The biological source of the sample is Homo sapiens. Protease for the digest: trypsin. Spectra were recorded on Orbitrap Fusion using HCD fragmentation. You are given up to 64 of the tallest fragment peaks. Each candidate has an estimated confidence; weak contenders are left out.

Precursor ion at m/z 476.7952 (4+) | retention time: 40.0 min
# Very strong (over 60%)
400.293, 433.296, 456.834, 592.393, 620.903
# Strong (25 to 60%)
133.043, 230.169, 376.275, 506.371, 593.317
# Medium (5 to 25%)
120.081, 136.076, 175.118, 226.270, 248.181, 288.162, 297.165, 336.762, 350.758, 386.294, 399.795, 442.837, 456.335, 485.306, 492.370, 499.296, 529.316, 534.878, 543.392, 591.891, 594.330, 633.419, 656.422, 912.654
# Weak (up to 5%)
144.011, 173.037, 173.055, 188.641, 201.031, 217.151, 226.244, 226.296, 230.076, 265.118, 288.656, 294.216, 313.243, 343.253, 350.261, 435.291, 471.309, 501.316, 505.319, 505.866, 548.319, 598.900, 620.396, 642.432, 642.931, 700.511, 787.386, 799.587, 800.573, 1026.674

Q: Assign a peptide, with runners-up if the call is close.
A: [TMT6plex]-K[TMT6plex]LVIVGDGAC[Carbamidomethyl]GK[TMT6plex]
ID confidence: 0.99

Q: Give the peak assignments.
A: imm C(cam) 133.043, int GD 173.055, y1++ 188.641, y2++ 217.151, int GDG 230.076, tag ion 230.169, y3-NH3++ 288.656, b1++ 294.216, y3++ 297.165, b2++ 350.758, y1 376.275, b3++ 400.293, y2 433.296, b4++ 456.834, b5++ 506.371, b6++ 534.878, b7++ 592.393, b8++ 620.903, b9++ 656.422, b2 700.511, b4 912.654

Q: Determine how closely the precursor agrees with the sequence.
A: Theory gives m/z 476.7956; the error is then -0.9 ppm.

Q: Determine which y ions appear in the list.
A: y1, y2 and y3.